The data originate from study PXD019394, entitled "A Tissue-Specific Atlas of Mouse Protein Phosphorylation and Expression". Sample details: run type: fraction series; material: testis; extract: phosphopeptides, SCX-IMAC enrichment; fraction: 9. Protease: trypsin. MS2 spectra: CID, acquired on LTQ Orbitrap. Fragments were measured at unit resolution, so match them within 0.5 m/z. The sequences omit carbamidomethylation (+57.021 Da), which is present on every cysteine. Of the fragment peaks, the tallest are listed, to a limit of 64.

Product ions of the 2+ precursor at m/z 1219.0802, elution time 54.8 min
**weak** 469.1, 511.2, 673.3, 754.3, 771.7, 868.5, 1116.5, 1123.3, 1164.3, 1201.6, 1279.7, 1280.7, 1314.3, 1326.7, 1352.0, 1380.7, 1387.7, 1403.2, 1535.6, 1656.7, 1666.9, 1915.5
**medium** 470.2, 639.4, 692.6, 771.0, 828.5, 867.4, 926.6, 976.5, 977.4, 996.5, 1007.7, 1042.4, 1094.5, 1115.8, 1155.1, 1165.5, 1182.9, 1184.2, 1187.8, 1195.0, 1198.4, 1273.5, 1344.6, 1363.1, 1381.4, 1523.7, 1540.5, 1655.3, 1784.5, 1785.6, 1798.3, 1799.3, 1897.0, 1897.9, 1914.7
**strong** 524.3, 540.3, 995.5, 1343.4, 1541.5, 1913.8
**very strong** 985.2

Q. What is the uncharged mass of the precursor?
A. It comes to 2436.146 Da, via (m/z − 1.00728) × 2.

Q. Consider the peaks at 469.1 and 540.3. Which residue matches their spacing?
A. The spacing comes out at 71.2. That corresponds to alanine (A), residue mass 71.0.

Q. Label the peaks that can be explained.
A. 524.3 y4+, 639.4 y5+, 867.4 y7+, 995.5 y8+, 1094.5 y9+, 1165.5 y10+, 1279.7 y11+, 1380.7 y12+, 1540.5 y13+, 771.0 y13++, 828.5 y14++, 985.2 y17++, 1042.4 y18++, 469.1 b4+, 540.3 b5+, 1343.4 b12+, 1913.8 b17+, 1523.7 y13-NH3+, 868.5 y7+ M+1, 996.5 y8+ M+1, 1280.7 y11+ M+1, 1344.6 b12+ M+1, 1914.7 b17+ M+1

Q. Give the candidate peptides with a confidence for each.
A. [Gln->pyro-Glu]-QLEDAIEDCTNAVKLDDTYIK (confidence 99%)

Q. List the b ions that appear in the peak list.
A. b4, b5, b12 and b17.

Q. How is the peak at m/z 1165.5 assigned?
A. m/z 1165.5, ion y10+, the last 10 residues (AVKLDDTYIK), charge 1+.